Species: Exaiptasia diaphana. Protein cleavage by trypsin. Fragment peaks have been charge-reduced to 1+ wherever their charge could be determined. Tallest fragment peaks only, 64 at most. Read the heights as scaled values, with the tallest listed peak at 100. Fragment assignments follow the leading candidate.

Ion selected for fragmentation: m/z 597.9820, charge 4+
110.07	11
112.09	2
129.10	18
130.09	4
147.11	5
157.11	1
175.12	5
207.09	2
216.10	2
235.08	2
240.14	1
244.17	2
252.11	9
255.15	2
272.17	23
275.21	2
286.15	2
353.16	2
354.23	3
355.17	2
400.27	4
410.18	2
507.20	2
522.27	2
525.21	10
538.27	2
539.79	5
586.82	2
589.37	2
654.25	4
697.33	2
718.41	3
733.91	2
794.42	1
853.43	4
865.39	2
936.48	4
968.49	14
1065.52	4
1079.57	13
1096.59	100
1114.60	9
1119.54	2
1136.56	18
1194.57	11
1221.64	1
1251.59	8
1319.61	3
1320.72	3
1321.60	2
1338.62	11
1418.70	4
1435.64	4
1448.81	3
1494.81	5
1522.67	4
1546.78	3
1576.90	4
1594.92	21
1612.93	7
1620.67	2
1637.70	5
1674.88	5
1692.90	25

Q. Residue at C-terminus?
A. Arginine [R].

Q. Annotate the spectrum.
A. y1 = 175.12, y2 = 272.17, y4 = 538.27, y7 = 936.48, y8 = 1065.52, y9 = 1136.56, y10 = 1251.59, y11 = 1338.62, b2 = 252.11, b3 = 353.16, b4 = 410.18, b5 = 525.21, b6 = 654.25, y1-H2O = 157.11, y2-NH3 = 255.15, y9-NH3 = 1119.54, y11-NH3 = 1321.60, y12-H2O = 1435.64, y13-H3PO4 = 1522.67, y14-H3PO4 = 1637.70, b2-NH3 = 235.08, b5-H2O = 507.20, H immonium = 110.07, R-NH3 immonium = 112.09

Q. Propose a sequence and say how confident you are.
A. HNTGDEDS(+79.97)DSDAEQNRHEPR [probable]

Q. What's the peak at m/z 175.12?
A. m/z 175.12 represents y1, namely the last residue (R), charge 1+.

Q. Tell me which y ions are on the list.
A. y1, y2, y4, y7, y8, y9, y10 and y11.

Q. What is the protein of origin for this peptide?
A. Phosphatase and actin regulator (A0A913X9L8), residues 236 to 255; the same sequence is also encoded elsewhere (other genes: 1).